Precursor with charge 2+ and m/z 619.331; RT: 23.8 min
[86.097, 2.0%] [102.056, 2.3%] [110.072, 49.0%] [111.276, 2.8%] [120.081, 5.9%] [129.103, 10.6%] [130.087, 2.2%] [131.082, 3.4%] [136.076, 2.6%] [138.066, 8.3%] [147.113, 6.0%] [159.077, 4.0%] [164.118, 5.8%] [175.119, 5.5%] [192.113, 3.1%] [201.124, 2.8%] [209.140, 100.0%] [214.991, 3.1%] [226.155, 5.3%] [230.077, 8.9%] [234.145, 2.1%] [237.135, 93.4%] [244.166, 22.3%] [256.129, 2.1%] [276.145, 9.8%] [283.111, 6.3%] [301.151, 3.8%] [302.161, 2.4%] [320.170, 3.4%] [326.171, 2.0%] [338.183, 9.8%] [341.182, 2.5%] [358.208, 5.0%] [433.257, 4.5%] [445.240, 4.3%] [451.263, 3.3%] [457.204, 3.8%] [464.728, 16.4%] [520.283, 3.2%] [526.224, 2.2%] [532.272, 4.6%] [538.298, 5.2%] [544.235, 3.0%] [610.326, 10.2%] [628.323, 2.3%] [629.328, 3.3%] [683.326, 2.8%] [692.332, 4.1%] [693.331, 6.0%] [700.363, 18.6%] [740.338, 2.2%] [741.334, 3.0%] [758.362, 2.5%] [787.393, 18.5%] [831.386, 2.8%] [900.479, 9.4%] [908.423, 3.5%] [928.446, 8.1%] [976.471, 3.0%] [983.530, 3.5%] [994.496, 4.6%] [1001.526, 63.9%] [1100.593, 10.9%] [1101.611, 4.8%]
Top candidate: HVTISPASSNPK - near certain
Elemental formula: C53H88N16O18
Cleavages seen: 11 of 11
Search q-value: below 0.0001
Neutral mass: 1236.647 Da
Assigned peaks:
86.097: immonium L/I
110.072: immonium H
129.103: y1-H2O
130.087: y1-NH3
131.082: int. AS-CO
147.113: y1
159.077: int. AS
201.124: int. VT
209.140: a2
226.155: y2-H2O
237.135: b2
244.166: y2
256.129: int. SPA
302.161: y6++
320.170: b3-H2O
338.183: b3
341.182: y3-NH3
358.208: y3
433.257: b4-H2O
445.240: y4
451.263: b4
457.204: int. PASSN
520.283: b5-H2O
532.272: y5
538.298: b5
610.326: parent-H2O++
700.363: y7
787.393: y8
900.479: y9
994.496: b10
1001.526: y10
1100.593: y11

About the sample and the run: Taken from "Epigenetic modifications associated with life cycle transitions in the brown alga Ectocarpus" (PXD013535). Sample source (organism): Ectocarpus siliculosus. Conditions of this sample: strain: Ec32; material: histones from isolated nuclei; extract: acid-extracted histones, SDS-PAGE gel band, protease digest. Cleaved with trypsin. The measurements used Q Exactive HF-X as the mass spectrometer and HCD for fragmentation.